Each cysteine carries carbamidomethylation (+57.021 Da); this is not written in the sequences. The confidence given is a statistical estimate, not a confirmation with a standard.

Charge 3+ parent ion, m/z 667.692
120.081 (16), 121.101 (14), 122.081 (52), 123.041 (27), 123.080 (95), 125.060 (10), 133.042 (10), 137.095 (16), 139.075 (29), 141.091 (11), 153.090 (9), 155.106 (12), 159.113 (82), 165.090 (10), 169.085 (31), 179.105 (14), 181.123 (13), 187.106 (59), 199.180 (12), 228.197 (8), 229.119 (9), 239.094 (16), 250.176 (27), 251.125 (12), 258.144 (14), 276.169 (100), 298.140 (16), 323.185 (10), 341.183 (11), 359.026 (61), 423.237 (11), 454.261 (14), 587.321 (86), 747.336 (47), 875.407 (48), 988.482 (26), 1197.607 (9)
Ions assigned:
276.169  y2 +TR
587.321  y5 +PVD
747.336  y6 +C
875.407  y7 +Q
988.482  y8 +L
187.106  b2 +SV
258.144  b3 +A
341.183  b4-H2O
454.261  b5-H2O
159.113  a2
229.119  internal-LD
133.042  Imm-C(cam)
Top candidate: SVATLILDSLLQCPVDTR
Chance of being right: 90%
Modifications: only the fixed ones
Formula: C86H149N23O29S
Intensity explained: 48%
Backbone bonds with an ion: 7 of 17
Precursor neutral mass: 2000.054 Da

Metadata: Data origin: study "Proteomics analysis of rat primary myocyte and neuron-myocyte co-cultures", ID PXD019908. Biological source: Rattus norvegicus. Protease for the digest: trypsin. Tandem mass spectra were obtained on Q Exactive.